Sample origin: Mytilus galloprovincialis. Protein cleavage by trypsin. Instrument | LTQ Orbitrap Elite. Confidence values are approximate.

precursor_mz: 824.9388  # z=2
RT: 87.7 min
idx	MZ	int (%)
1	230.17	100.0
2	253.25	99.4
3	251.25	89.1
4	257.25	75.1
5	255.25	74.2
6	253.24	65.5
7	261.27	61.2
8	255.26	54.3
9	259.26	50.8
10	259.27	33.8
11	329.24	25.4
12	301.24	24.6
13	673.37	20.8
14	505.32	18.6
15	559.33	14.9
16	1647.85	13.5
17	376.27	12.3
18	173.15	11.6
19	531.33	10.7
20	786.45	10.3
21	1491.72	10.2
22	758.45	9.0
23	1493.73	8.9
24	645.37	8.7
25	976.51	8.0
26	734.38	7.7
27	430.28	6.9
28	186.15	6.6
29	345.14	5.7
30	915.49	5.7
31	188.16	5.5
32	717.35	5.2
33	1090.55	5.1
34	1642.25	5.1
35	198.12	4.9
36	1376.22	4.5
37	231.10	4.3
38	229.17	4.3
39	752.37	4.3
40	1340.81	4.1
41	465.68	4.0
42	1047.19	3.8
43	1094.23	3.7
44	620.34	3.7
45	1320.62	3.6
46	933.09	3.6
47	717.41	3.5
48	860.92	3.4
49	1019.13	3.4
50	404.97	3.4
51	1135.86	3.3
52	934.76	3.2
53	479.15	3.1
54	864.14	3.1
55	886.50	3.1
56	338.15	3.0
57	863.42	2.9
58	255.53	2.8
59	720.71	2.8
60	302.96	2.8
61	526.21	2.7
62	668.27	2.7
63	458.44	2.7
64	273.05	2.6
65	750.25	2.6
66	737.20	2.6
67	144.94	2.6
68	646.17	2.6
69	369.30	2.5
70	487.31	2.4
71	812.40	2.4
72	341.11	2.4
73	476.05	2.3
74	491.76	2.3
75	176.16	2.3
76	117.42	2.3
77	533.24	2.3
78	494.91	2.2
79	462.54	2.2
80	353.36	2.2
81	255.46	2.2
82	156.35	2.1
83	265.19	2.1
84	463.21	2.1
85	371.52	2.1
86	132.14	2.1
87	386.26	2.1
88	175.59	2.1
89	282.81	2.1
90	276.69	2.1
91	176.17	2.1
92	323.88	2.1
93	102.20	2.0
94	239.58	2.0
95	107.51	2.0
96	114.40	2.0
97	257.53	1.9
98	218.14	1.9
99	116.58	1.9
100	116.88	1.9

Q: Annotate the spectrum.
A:
m/z 376.27: y1 +K[+229.1629]
m/z 505.32: y2 +E
m/z 620.34: y3 +D
m/z 734.38: y4 +N
m/z 863.42: y5 +E
m/z 976.51: y6 +L
m/z 1090.55: y7 +N
m/z 1320.62: y9 +TE
m/z 329.24: b1 +[+229.1629]-V
m/z 430.28: b2 +T
m/z 559.33: b3 +E
m/z 673.37: b4 +N
m/z 786.45: b5 +L
m/z 915.49: b6 +E
m/z 487.31: y2-H2O
m/z 717.35: y4-NH3
m/z 301.24: a1
m/z 531.33: a3
m/z 645.37: a4
m/z 758.45: a5
m/z 230.17: intact tag

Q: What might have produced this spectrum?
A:
1. [+229.1629]-VTENLENDEK[+229.1629]: very high, 99%